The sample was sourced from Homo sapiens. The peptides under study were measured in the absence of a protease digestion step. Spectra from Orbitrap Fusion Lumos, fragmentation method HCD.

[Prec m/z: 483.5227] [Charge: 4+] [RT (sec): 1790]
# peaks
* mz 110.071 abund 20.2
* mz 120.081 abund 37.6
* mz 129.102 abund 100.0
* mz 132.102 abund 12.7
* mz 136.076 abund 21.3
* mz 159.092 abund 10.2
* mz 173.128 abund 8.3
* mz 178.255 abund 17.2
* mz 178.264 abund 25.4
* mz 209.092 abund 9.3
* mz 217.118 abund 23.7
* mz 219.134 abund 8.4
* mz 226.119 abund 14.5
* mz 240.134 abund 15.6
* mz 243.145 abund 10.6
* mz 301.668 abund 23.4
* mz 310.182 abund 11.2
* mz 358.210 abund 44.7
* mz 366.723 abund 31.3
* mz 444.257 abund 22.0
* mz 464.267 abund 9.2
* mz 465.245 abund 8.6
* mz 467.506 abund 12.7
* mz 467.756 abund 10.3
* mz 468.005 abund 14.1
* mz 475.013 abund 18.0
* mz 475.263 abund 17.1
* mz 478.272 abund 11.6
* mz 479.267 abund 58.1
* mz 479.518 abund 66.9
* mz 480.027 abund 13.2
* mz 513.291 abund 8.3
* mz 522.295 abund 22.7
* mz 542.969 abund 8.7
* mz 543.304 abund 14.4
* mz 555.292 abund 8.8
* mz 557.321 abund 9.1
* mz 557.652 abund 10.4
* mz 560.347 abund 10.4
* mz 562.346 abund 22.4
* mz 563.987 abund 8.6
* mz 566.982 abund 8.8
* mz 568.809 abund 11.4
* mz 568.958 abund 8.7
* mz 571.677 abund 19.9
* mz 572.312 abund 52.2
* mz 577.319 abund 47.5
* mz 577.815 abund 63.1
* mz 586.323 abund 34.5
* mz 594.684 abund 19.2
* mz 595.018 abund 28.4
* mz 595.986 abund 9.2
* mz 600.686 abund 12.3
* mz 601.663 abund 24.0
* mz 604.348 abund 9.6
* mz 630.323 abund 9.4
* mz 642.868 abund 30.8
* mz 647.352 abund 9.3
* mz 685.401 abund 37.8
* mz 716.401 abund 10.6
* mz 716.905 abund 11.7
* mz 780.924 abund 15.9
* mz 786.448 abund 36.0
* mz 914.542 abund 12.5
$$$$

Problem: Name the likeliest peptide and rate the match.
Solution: KNKEFLQEKTLQRAPT
Confidence in the match: near certain, 99%

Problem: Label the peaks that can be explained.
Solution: 120.081 imm(F); 217.118 y2; 226.119 b2-NH3; 243.145 b2; 444.257 y4; 479.267 precursor-NH3⁴⁺; 479.518 precursor-NH3⁴⁺ iso1; 513.291 y9-H2O²⁺; 522.295 y9²⁺; 555.292 y5-NH3; 572.312 y5; 577.319 y10-H2O²⁺; 577.815 y10-NH3²⁺; 586.323 y10²⁺; 601.663 y15³⁺; 630.323 b5-NH3; 642.868 y11²⁺; 647.352 b5; 685.401 y6; 716.401 y12²⁺; 716.905 y12²⁺ iso1; 780.924 y13²⁺; 786.448 y7; 914.542 y8

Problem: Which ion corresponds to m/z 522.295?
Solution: For m/z 522.295, the assignment is y9²⁺: the last 9 residues (EKTLQRAPT), charge 2+.